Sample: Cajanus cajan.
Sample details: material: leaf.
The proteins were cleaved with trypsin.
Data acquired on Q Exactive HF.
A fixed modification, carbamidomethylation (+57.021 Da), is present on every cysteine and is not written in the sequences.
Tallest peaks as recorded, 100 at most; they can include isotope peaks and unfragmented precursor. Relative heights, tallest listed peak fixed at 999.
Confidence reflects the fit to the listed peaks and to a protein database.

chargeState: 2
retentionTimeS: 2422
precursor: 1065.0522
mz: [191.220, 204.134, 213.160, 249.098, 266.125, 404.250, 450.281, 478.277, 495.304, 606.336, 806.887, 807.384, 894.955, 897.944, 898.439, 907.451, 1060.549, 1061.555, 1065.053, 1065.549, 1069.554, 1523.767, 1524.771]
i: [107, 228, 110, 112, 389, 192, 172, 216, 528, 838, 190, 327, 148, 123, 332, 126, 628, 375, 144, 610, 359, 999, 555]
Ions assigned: 204.134 [y2] | 404.250 [y4] | 1060.549 [y10] | 1523.767 [y14] | 894.955 [y16 2+] | 213.160 [b2] | 478.277 [b4] | 606.336 [b5] | 1069.554 [b9] | 806.887 [b14 2+] | 897.944 [b16-H2O 2+] | 898.439 [b16-NH3 2+] | 450.281 [a4] | 1065.053 [p 2+] | 266.125 [QH internal] | 807.384 [b14 2+ isotope] | 1061.555 [y10 isotope] | 1524.771 [y14 isotope]
Sequence: LVQHQPTQHPTSEELSIGK
How sure: fairly high, 90%
Not ruled out: none close
Mods: none
Chemical formula: C92H149N27O31
Calculated monoisotopic mass: 2128.0913 Da
Backbone bonds with an ion: 8 of 18
Stretches of unproven order: L1-V2, P6-H9, P10-E14, S16-I17, G18-K19